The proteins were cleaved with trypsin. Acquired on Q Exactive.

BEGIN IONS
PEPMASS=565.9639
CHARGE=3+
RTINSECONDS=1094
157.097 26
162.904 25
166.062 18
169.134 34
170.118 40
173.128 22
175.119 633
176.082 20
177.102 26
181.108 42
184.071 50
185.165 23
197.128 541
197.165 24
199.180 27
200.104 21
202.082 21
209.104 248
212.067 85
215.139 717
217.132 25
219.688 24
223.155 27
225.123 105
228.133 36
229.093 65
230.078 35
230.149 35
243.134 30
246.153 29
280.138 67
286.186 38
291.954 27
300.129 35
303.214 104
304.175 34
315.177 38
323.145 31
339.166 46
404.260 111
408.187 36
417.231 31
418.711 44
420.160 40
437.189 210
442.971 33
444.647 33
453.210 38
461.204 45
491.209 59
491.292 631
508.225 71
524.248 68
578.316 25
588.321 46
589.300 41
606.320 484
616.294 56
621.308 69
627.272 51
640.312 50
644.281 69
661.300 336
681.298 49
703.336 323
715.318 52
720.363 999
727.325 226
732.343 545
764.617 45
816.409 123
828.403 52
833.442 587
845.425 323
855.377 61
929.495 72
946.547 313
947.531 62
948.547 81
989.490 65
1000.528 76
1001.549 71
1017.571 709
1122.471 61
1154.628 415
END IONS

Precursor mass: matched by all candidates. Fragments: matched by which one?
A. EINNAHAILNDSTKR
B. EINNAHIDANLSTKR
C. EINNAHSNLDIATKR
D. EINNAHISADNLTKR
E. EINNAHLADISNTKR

A fits best. Count the b and y ions that match: 12 for A, 8 for B, 6 for C, 6 for D and 8 for E.

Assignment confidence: 99%
Fragment assignments: 175.119 (y1), 303.214 (y2), 404.260 (y3), 491.292 (y4), 246.153 (y4++), 606.320 (y5), 720.363 (y6), 833.442 (y7), 417.231 (y7++), 1017.571 (y9), 1154.628 (y10), 243.134 (b2), 286.186 (y2-NH3), 589.300 (y5-NH3), 703.336 (y6-NH3), 929.495 (y8-NH3), 225.123 (b2-H2O), 339.166 (b3-H2O), 453.210 (b4-H2O), 524.248 (b5-H2O), 661.300 (b6-H2O), 732.343 (b7-H2O), 845.425 (b8-H2O), 215.139 (a2), 181.108 (int. AH-CO), 202.082 (int. ND-CO), 209.104 (int. AH), 228.133 (int. IN), 229.093 (int. NN), 230.078 (int. ND), 230.149 (int. TK), 280.138 (int. AHA), 300.129 (int. NNA), 323.145 (int. NAH), 437.189 (int. NNAH)